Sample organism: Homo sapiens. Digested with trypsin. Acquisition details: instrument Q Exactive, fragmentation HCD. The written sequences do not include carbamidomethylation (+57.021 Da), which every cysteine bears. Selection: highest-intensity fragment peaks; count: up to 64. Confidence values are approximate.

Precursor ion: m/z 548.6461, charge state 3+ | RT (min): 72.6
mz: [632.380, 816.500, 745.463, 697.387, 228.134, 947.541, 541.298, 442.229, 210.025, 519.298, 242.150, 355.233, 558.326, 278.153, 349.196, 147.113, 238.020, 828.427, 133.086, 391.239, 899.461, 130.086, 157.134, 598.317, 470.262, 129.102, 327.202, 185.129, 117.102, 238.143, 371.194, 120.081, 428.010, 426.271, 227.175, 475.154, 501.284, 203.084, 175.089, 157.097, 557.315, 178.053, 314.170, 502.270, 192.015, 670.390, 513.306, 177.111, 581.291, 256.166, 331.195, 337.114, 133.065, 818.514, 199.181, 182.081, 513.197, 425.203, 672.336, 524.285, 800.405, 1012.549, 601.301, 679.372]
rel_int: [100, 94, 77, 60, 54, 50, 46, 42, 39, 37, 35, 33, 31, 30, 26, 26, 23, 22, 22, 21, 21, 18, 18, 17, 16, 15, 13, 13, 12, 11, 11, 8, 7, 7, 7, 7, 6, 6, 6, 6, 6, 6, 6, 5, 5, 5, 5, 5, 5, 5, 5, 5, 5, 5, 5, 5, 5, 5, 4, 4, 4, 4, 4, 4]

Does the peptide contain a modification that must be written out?
Yes, it has formylation on K6.

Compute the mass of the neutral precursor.
Neutral mass = 3 × (m/z − 1.00728) = 1642.916 Da.

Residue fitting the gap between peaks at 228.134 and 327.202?
Spacing 99.068 -> valine (V), residue mass 99.068.

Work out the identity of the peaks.
147.113 y1 +K
278.153 y2 +M
391.239 y3 +I
519.298 y4 +Q
632.380 y5 +L
745.463 y6 +I
816.500 y7 +A
947.541 y8 +M
228.134 b2 +VQ
327.202 b3 +V
442.229 b4 +D
541.298 b5 +V
697.387 b6 +K(+27.99)
349.196 b6++
828.427 b7 +M
899.461 b8 +A
1012.549 b9 +I
129.102 y1-H2O
130.086 y1-NH3
501.284 y4-H2O
502.270 y4-NH3
425.203 b4-NH3
679.372 b6-H2O
513.306 a5
157.134 internal-AI-CO
175.089 internal-MA-CO
185.129 internal-AI
199.181 internal-IL-CO
203.084 internal-MA
227.175 internal-IL
242.150 internal-LQ
256.166 internal-VK(+27.99)
314.170 internal-VDV
355.233 internal-ILQ
371.194 internal-DVK(+27.99)
426.271 internal-AILQ
470.262 internal-VDVK(+27.99)

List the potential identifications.
* VQVDVK(+27.99)MAILQIMK (0.90)

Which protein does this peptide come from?
Transcription intermediary factor 1-beta (TRIM28, Q13263), residues 291 to 304.

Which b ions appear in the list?
b2, b3, b4, b5, b6, b7, b8 and b9.